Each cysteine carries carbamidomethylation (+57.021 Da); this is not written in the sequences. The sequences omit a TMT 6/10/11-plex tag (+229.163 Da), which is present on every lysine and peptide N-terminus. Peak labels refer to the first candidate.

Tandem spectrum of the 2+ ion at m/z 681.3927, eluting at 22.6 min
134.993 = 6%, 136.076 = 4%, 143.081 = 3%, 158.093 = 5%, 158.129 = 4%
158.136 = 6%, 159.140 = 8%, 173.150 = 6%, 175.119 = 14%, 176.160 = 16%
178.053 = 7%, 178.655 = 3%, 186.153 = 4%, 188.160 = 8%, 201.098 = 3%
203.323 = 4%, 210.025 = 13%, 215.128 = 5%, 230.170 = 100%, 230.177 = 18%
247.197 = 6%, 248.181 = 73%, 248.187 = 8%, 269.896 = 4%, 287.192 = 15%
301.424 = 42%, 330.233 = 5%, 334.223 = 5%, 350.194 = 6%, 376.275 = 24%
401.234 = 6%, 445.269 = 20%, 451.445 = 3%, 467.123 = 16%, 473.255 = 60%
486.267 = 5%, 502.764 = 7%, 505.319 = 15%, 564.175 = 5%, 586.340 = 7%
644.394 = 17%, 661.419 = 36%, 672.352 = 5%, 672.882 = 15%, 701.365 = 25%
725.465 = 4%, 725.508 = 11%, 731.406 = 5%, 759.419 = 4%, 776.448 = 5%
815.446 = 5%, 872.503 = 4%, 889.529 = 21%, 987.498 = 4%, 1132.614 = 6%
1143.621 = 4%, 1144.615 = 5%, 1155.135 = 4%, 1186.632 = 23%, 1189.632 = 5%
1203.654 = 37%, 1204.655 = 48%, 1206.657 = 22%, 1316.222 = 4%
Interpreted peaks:
230.170  intact tag
287.192  b1
330.233  a2
376.275  y1
445.269  y5(2+)
473.255  b3
505.319  y2
586.340  b4
644.394  y3-17
661.419  y3
672.882  prec-17(2+)
701.365  b5
759.419  y4-17
776.448  y4
872.503  y5-17
889.529  y5
Proposed peptide: GADLDREK
How sure: 0.99
Elemental formula: C52[13C]8H102N14[15N]2O19
Calculated monoisotopic mass: 1360.7716 Da
Explained intensity: 42%
Bond coverage: 6 of 7
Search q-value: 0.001
Measured neutral mass: 1360.771 Da
Residues the ladder does not order: A2-D3

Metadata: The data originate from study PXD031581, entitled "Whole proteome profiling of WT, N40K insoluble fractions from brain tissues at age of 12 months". Taxon: Mus musculus. Sample conditions: run type: fraction series; material: hippocampus; time: 12 months of age; extract: RIPA-insoluble fraction (8 M urea, 2% SDS); tmt mix: wild type and N40K transgenic; fraction: 29. The digest was prepared with trypsin. MS2 spectra: HCD, acquired on Q Exactive HF.